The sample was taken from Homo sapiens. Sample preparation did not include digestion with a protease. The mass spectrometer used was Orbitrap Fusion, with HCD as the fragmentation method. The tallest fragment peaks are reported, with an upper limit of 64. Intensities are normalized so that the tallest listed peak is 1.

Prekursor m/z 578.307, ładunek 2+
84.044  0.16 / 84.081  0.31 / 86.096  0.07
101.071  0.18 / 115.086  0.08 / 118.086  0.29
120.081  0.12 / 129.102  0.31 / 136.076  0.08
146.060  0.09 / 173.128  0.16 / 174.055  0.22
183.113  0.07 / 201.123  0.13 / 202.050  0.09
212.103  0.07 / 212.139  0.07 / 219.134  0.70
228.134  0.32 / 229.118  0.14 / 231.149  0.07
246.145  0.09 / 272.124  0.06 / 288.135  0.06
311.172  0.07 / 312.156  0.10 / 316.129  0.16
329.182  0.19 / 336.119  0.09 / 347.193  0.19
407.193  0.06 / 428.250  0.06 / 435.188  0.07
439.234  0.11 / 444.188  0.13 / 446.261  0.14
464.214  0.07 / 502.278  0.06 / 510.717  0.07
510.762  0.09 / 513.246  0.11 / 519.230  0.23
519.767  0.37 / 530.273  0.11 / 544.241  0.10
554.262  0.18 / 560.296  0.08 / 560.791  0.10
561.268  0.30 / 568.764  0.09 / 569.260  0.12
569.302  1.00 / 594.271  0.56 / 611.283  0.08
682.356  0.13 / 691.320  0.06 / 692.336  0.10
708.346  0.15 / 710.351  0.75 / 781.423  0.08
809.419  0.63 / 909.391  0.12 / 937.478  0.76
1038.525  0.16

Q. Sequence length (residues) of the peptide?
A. Residue count: 10.

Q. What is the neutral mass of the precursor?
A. 1154.599 Da, from (m/z − 1.00728) × 2.

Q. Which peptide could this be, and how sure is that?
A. KFYDGVVQTV, 99%

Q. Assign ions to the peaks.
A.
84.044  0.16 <imm Q-NH3> / 84.081  0.31 <imm K-NH3> / 86.096  0.07 <unknown>
101.071  0.18 <imm Q> / 115.086  0.08 <unknown> / 118.086  0.29 <y1>
120.081  0.12 <imm F> / 129.102  0.31 <unknown> / 136.076  0.08 <imm Y>
146.060  0.09 <unknown> / 173.128  0.16 <unknown> / 174.055  0.22 <unknown>
183.113  0.07 <unknown> / 201.123  0.13 <y2-H2O> / 202.050  0.09 <unknown>
212.103  0.07 <unknown> / 212.139  0.07 <unknown> / 219.134  0.70 <y2>
228.134  0.32 <internal VQ> / 229.118  0.14 <unknown> / 231.149  0.07 <unknown>
246.145  0.09 <unknown> / 272.124  0.06 <internal DGV> / 288.135  0.06 <unknown>
311.172  0.07 <unknown> / 312.156  0.10 <unknown> / 316.129  0.16 <unknown>
329.182  0.19 <y3-H2O> / 336.119  0.09 <internal YDG> / 347.193  0.19 <y3>
407.193  0.06 <unknown> / 428.250  0.06 <y4-H2O> / 435.188  0.07 <internal YDGV>
439.234  0.11 <b3> / 444.188  0.13 <unknown> / 446.261  0.14 <y4>
464.214  0.07 <unknown> / 502.278  0.06 <unknown> / 510.717  0.07 <unknown>
510.762  0.09 <b9-H2O^2> / 513.246  0.11 <unknown> / 519.230  0.23 <unknown>
519.767  0.37 <b9^2> / 530.273  0.11 <unknown> / 544.241  0.10 <unknown>
554.262  0.18 <b4> / 560.296  0.08 <unknown> / 560.791  0.10 <unknown>
561.268  0.30 <unknown> / 568.764  0.09 <unknown> / 569.260  0.12 <unknown>
569.302  1.00 <p-H2O^2> / 594.271  0.56 <unknown> / 611.283  0.08 <b5>
682.356  0.13 <a6> / 691.320  0.06 <unknown> / 692.336  0.10 <b6-H2O>
708.346  0.15 <unknown> / 710.351  0.75 <b6> / 781.423  0.08 <a7>
809.419  0.63 <b7> / 909.391  0.12 <unknown> / 937.478  0.76 <b8>
1038.525  0.16 <b9>

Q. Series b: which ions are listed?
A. b3, b4, b5, b6, b7, b8 and b9.

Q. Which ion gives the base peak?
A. The signal at m/z 569.302 corresponds to p-H2O^2, namely the whole peptide after loss of water.

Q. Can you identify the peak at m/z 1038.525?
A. The identity of the m/z 1038.525 peak is b9: the first 9 residues (KFYDGVVQT), charge 1+.